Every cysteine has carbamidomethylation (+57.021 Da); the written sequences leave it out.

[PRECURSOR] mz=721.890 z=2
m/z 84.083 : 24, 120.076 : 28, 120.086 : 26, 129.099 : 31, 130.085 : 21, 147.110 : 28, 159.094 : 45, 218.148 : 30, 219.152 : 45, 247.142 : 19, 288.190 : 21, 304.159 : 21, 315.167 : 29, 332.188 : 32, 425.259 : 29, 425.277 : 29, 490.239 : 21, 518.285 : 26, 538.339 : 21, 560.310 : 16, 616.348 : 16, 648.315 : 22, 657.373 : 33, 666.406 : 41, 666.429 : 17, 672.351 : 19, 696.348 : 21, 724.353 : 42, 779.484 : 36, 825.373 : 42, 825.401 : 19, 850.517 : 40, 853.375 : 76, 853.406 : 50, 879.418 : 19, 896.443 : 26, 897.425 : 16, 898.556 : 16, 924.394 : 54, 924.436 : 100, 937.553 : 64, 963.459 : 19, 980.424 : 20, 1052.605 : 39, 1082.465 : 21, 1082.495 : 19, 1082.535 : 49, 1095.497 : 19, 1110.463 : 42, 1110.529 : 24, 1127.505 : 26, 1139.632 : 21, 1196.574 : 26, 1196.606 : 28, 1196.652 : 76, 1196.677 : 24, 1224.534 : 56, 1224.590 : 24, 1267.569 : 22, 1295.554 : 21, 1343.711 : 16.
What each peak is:
425.259 → y3
538.339 → y4
666.406 → y5
779.484 → y6
850.517 → y7
937.553 → y8
1052.605 → y9
1139.632 → y10
1196.652 → y11
1343.711 → y12
672.351 → y12^2
247.142 → b2
304.159 → b3
518.285 → y9-NH3^2
219.152 → a2
Suggested sequence: VFGSDSALQIHLR
How sure: very strong
Elemental formula: C64H103N19O19; Theoretical neutral mass: 1441.7678 Da; Matched intensity: 27%; Bonds covered: 10 of 12; Residues the ladder does not order: H11-R13

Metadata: The sample was obtained from Homo sapiens. Tryptic peptides from 4 µg cell lysate, injected onto 2 m monolithic silica C18 capillary column (100 µm i.d.), 8 h gradient at 500 nL/min, TripleTOF 5600. Conditions of this sample: material: induced pluripotent stem cells; strain: 32R1-P32. Digestion of the proteins employed trypsin. These spectra were measured on TripleTOF 5600.